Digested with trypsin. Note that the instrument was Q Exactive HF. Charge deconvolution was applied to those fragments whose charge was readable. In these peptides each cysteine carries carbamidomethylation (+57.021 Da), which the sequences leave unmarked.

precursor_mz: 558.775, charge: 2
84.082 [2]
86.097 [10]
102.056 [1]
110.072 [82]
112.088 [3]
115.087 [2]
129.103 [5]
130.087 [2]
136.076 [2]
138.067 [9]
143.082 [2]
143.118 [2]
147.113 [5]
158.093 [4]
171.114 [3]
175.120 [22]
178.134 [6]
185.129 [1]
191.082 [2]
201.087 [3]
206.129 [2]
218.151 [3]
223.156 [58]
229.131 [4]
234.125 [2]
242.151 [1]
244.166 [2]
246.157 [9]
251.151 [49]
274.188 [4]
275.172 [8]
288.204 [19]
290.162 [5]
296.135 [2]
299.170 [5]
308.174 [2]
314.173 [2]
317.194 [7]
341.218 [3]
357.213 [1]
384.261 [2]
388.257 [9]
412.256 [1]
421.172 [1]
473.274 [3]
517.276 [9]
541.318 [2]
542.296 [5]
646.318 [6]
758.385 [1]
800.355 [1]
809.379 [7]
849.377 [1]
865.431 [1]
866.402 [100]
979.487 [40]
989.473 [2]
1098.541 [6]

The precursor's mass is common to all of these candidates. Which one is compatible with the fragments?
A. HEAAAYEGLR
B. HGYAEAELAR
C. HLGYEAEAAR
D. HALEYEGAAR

The answer is HLGYEAEAAR, option C.

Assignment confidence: high, 99%
Ions assigned: 866.402 y8, 110.072 immonium H, 223.156 a2, 251.151 b2, 979.487 y9, 175.120 y1, 86.097 immonium L/I, 246.157 y2, 517.276 y5, 809.379 y7, 317.194 y3, 646.318 y6, 290.162 b3-H2O, 229.131 y2-NH3, 158.093 y1-NH3, 171.114 int(LG), 112.088 immonium R-NH3, 201.087 int(EA), 143.082 int(AA), 308.174 b3, 115.087 int(AA-CO), 136.076 immonium Y, 143.118 int(LG-CO), 800.355 b7, 849.377 y8-NH3, 102.056 immonium E, 421.172 int(GYEA)